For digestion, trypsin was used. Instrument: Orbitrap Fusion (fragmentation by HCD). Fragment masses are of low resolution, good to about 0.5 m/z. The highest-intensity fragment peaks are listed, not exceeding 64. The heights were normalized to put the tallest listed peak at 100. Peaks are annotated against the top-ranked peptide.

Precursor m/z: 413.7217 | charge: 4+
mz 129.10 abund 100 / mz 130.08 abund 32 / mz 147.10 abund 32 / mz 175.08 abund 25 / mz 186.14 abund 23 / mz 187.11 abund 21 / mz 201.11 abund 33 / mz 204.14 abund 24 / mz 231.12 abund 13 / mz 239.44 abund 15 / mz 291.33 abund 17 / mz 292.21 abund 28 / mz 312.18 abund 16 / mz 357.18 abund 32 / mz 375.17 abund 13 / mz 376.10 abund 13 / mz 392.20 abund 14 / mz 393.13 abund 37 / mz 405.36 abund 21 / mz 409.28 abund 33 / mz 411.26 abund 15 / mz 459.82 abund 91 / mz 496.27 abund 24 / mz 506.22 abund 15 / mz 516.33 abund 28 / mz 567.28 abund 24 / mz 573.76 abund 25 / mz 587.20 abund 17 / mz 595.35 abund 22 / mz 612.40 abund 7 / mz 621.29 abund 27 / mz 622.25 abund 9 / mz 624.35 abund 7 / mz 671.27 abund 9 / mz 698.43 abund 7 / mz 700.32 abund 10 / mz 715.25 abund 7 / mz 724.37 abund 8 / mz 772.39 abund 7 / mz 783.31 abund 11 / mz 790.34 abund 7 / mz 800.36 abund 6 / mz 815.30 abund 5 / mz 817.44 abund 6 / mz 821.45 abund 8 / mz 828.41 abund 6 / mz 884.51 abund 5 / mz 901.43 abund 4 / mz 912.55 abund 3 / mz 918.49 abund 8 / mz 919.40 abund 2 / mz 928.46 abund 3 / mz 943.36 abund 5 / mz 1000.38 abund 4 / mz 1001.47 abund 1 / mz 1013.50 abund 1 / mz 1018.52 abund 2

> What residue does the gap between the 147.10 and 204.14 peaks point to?
Delta = 57.04; match: glycine (G) (residue mass 57.02).

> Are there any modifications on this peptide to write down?
No reportable modification.

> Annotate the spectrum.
{"147.10": "y1", "204.14": "y2", "231.12": "y4++", "918.49": "y8", "459.82": "y8++", "516.33": "y9++", "573.76": "y10++", "292.21": "b2", "393.13": "b3", "506.22": "b4", "621.29": "b5", "129.10": "y1-H2O", "186.14": "y2-H2O", "800.36": "y7-NH3", "901.43": "y8-NH3", "1013.50": "y9-H2O", "375.17": "b3-H2O", "376.10": "b3-NH3", "622.25": "b5 13C", "919.40": "y8 13C"}

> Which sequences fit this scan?
KYTIDLTERAEQGK
Est. probability: 99%

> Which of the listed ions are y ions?
y1, y2, y4, y8, y9 and y10.